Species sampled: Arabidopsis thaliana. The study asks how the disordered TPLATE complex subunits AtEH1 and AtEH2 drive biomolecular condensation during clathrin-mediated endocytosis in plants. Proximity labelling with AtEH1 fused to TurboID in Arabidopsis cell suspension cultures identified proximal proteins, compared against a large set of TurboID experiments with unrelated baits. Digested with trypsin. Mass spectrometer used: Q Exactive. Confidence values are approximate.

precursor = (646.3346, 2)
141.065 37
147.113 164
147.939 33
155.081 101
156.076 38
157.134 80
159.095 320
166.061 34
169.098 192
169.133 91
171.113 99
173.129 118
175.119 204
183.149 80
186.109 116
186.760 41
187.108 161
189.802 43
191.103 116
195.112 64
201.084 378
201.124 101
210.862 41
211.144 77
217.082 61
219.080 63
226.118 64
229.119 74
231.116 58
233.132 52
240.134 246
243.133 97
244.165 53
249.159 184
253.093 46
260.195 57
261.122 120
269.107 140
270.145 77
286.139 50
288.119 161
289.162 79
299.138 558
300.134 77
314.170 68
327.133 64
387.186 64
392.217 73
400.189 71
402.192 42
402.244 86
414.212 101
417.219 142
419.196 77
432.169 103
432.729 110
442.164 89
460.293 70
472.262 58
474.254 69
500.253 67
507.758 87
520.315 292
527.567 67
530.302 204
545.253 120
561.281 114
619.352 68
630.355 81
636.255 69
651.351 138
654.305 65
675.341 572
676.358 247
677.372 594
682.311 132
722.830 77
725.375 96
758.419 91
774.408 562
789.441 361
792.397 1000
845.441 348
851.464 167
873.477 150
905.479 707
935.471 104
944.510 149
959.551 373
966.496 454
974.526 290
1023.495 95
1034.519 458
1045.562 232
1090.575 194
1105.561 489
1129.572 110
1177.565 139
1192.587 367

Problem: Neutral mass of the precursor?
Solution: 1290.655 Da, which is the difference m/z − 1.00728 multiplied by 2.

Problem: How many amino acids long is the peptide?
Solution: A total of 11 residues.

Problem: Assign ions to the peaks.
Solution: 169.10: b2-H2O, 175.12: y1, 187.11: b2, 240.13: b3-H2O, 288.12: internal-SAE, 314.17: internal-AEL, 387.19: b4, 400.19: y3-NH3, 417.22: y3, 530.30: y4, 677.37: y5, 792.40: y6, 905.48: y7, 1034.52: y8, 1105.56: y9, 1192.59: y10

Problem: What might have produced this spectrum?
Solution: VSAELDFLNQR, probability 99%

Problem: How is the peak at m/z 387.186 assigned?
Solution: m/z 387.186 is identified as b4, representing the first 4 residues (VSAE), charge 1+.

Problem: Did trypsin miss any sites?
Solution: None.

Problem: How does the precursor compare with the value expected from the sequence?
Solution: Using the theoretical m/z of 646.3357, one obtains an error of -1.7 ppm.

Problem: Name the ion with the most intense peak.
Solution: The peak at m/z 792.397 is y6: the last 6 residues (DFLNQR), charge 1+.